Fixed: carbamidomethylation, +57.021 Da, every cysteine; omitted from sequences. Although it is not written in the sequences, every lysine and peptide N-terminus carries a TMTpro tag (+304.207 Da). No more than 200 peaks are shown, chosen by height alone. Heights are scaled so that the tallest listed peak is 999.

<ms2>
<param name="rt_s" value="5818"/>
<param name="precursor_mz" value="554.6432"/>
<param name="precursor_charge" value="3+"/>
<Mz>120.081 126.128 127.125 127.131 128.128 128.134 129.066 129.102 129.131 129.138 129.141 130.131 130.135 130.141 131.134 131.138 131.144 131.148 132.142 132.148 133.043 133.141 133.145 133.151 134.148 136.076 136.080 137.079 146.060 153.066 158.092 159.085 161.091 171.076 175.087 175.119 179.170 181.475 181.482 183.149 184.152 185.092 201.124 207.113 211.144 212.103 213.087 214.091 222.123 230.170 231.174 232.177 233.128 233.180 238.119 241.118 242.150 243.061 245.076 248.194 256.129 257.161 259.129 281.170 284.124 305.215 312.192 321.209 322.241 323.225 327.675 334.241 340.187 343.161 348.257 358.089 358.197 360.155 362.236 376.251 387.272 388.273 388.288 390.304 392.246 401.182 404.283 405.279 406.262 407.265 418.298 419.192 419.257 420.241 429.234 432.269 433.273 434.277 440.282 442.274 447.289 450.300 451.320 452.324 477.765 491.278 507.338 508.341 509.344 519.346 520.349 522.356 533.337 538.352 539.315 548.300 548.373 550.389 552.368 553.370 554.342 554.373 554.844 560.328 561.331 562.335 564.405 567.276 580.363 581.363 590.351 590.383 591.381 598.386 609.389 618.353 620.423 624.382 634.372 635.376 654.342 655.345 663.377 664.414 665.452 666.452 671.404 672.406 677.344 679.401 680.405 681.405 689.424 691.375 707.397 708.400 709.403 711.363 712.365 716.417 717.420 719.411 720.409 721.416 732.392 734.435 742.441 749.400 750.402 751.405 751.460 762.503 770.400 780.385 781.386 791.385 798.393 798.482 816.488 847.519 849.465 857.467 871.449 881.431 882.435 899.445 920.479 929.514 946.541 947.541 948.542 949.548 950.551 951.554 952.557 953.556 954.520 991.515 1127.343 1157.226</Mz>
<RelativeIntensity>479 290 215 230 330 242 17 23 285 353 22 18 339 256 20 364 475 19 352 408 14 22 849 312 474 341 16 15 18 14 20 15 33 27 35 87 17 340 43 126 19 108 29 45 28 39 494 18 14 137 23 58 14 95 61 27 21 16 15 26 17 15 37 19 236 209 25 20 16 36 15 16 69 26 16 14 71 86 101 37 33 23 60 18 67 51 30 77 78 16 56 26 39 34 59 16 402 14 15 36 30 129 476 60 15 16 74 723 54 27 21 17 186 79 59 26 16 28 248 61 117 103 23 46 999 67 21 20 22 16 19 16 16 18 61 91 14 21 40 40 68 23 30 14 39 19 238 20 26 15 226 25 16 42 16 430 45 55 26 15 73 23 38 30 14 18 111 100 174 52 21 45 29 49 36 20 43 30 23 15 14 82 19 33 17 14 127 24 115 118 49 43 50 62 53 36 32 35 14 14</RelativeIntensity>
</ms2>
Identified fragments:
y1	451.320
y2	508.341
y3	671.404
y4	742.441
y5	857.467
y5²⁺	429.234
y6	954.520
y6²⁺	477.765
b1	362.236
b2	433.273
b3	561.331
b4	708.400
b6	920.479
b7	991.515
b4-NH3	691.375
a1	334.241
a2	405.279
a3	533.337
a4	680.405
int(PD-CO)	185.092
int(PD)	213.087
int(PDA)	284.124
int(FPD)	360.155
Imm-F	120.081
Imm-Y	136.076
tag ion	305.215
reporter	126.128
reporter	127.125
reporter	127.131
reporter	128.128
reporter	128.134
reporter	129.131
reporter	129.138
reporter	129.141
reporter	130.131
reporter	130.135
reporter	130.141
reporter	131.134
reporter	131.138
reporter	131.144
reporter	131.148
reporter	132.142
reporter	132.148
reporter	133.141
reporter	133.145
reporter	133.151
reporter	134.148
Imm-Y 13C	137.079
int(PD) 13C	214.091
b2 13C	434.277
y1 13C	452.324
y2 13C	509.344
b3 13C	562.335
y3 13C	672.406
a4 13C	681.405
b4 13C	709.403
Best hit: GAQFPDAYGK, probability 0.99
Modified residues: only the fixed ones; Chemical formula: C64[13C]14H118N14[15N]4O21; Theoretical neutral mass: 1660.9070 Da; Precursor error: +0.5 ppm; Matched intensity: 68%; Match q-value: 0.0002; Residues the ladder does not order: none

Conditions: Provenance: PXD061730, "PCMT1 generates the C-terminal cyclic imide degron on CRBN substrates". Organisms in this study: Homo sapiens and Mus musculus. Conditions of this sample: run type: fraction series; material: hippocampus; tmt channels: wild type and Crbn knockout mice (4 each); fraction: 10. Peptides were produced with trypsin as the protease. Which instrument and fragmentation? Orbitrap Eclipse and HCD.